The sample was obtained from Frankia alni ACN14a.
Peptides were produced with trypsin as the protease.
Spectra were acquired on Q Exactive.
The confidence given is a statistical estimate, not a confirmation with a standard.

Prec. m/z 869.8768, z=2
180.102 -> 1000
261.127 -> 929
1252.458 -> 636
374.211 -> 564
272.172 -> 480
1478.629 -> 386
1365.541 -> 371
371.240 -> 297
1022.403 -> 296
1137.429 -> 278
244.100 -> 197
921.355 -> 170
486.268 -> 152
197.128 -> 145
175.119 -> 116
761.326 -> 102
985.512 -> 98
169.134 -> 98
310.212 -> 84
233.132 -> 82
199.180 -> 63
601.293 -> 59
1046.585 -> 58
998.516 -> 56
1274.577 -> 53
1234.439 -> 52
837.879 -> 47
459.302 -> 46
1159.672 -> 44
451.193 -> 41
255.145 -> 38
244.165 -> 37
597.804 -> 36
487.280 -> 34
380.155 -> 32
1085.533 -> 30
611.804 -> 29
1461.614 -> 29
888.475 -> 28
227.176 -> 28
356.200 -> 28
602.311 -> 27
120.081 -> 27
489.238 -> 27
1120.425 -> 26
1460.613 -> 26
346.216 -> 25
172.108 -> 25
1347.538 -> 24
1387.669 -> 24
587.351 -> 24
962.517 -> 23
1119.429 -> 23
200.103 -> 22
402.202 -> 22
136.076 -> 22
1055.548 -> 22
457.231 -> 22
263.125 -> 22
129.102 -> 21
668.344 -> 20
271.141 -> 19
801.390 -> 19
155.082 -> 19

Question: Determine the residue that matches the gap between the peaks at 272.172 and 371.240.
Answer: A difference of 99.068 is observed; it matches valine (V), residue mass 99.068.

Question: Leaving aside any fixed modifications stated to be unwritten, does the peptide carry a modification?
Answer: Yes, the following: oxidation on M2, carbamidomethylation on C8 and carbamidomethylation on C9.

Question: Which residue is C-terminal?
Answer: Arginine (R)

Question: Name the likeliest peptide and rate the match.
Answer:
* LM[Oxidation]LLDDTC[Carbamidomethyl]C[Carbamidomethyl]DDVPR | secure, 99%

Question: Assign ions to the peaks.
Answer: y1 175.119, b2-64 197.128, int LL-28 199.180, int LL 227.176, a2 233.132, y2-17 255.145, b2 261.127, y2 272.172, b3-64 310.212, a3 346.216, b3-18 356.200, y3 371.240, b3 374.211, int LLDD 457.231, y4 486.268, int M[Oxidation]LLD 489.238, y5 601.293, y6 761.326, precursor-64(2+) 837.879, y7 921.355, y8 1022.403, y9-18 1119.429, y9-18 13C 1120.425, y9 1137.429, y10-18 1234.439, y10 1252.458, y11-18 1347.538, y11 1365.541, y12-18 1460.613, y12-18 13C 1461.614, y12 1478.629